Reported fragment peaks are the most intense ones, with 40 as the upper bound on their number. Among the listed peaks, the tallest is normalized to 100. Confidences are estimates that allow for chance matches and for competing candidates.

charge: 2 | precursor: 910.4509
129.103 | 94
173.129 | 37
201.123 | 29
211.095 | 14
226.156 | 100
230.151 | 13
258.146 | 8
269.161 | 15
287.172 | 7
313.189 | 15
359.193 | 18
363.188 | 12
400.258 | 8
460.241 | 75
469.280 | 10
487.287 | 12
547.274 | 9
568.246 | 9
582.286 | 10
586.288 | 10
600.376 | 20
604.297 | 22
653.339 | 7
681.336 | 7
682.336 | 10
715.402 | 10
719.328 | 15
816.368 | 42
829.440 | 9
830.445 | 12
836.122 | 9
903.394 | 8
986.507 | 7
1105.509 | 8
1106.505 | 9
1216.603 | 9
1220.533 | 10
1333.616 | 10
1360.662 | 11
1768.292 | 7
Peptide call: SLGTKIDTTSPN[Deamidated]GSPKSE 99%
PTMs: deamidation on N12; Intensity explained: 76%; Bond coverage: 13 of 17; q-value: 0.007; Protein's organism: Nitrospira moscoviensis; Observed mass: 1818.887 Da; Residues the ladder does not order: S1-L2, K16-E18
Labelled peaks: a2 at 173.129, b2 at 201.123, int. PK at 226.156, a3 at 230.151, b3 at 258.146, int. GTK-H2O at 269.161, int. GTK at 287.172, int. SPK at 313.189, b4 at 359.193, y3 at 363.188, int. LGTK at 400.258, y4 at 460.241, b5-H2O at 469.280, b5 at 487.287, y5 at 547.274, int. PN[Deamidated]GSPK at 582.286, y6-H2O at 586.288, b6 at 600.376, y6 at 604.297, b7 at 715.402, y7 at 719.328, y8 at 816.368, y9 at 903.394, b10-H2O at 986.507, y11 at 1105.509, y11 13C at 1106.505, b12 at 1216.603, y12 at 1220.533, y13 at 1333.616, b14 at 1360.662

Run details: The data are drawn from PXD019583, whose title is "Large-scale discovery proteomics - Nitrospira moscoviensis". Organism(s): Nitrospira moscoviensis. Experimental condition: strain: M-1; genome: NZ_CP011801.1; material: cells; medium: NOB mineral salts medium with nitrite; setting: membrane bioreactor, steady state; extract: membrane protein fraction (DDM solubilised). Peptides were produced with chymotrypsin as the protease. Source instrument: Q Exactive.